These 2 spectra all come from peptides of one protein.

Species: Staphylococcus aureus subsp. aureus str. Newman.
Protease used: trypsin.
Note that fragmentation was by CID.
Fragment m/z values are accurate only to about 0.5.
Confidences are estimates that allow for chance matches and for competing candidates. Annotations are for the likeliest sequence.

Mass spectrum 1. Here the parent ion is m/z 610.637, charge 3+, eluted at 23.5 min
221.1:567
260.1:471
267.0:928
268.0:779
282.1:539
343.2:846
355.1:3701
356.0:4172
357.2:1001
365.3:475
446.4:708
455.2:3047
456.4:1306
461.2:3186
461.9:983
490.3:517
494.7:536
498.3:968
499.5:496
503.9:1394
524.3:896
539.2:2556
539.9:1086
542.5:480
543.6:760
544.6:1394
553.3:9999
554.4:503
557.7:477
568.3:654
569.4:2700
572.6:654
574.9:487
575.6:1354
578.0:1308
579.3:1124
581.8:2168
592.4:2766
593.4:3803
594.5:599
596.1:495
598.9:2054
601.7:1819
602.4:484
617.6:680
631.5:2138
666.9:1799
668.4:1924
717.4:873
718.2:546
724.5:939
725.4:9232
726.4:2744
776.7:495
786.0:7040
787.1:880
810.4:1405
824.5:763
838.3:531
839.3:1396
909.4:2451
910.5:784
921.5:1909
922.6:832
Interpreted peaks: 260.1 is b2, 455.2 is b7++, 461.2 is y9++, 498.3 is y4, 503.9 is b8++, 524.3 is y14+++, 553.3 is b9++, 569.4 is y5, 578.0 is y15+++, 581.8 is b10++, 631.5 is b11++, 666.9 is b12++, 668.4 is y6, 717.4 is y13++ or b13++, 725.4 is y7, 726.4 is y7 iso1, 786.0 is y14++, 824.5 is y8, 838.3 is b15++, 909.4 is b7, 910.5 is b7 iso1, 921.5 is y9, 922.6 is y9 iso1
First choice: VC(+57.02)HK(+8.01)DTC(+57.02)PVGVATQNK(+8.01) (confidence 0.99)

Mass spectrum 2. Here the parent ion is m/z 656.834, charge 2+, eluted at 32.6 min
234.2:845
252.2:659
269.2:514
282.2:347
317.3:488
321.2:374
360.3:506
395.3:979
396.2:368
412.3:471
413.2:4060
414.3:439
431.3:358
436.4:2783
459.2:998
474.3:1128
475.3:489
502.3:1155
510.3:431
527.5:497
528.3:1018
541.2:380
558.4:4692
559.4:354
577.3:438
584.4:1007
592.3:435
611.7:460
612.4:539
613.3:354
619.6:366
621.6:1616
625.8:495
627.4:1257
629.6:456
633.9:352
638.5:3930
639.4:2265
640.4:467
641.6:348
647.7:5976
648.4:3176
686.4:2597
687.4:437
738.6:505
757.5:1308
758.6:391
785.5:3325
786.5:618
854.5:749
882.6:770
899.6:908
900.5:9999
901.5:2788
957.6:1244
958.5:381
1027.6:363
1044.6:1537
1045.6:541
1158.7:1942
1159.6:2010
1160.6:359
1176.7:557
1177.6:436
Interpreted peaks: 252.2 is y2-NH3, 269.2 is y2, 395.3 is y4-H2O, 413.2 is y4, 414.3 is y4 iso1, 431.3 is a3, 459.2 is b3, 510.3 is y5-H2O, 528.3 is y5, 558.4 is b4, 559.4 is b4 iso1, 627.4 is y6, 647.7 is parent-H2O++, 686.4 is b5, 687.4 is b5 iso1, 757.5 is a6, 785.5 is b6, 786.5 is b6 iso1, 854.5 is y8, 882.6 is b7-H2O, 900.5 is b7, 901.5 is b7 iso1, 957.6 is b8, 958.5 is b8 iso1, 1027.6 is b9-NH3, 1044.6 is b9, 1045.6 is b9 iso1, 1158.7 is b10
First choice: R(+10.01)YEVQVDGSNK(+8.01) (confidence 0.99)

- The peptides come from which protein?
  Glutamate synthase, large subunit (gltB, A0A0H3KEH4).

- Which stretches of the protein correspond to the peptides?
  RYEVQVDGSNK (890-900), VCHKDTCPVGVATQNK (1104-1119).

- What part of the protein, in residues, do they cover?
  Residue count: 27 covered of 1499 total (2%).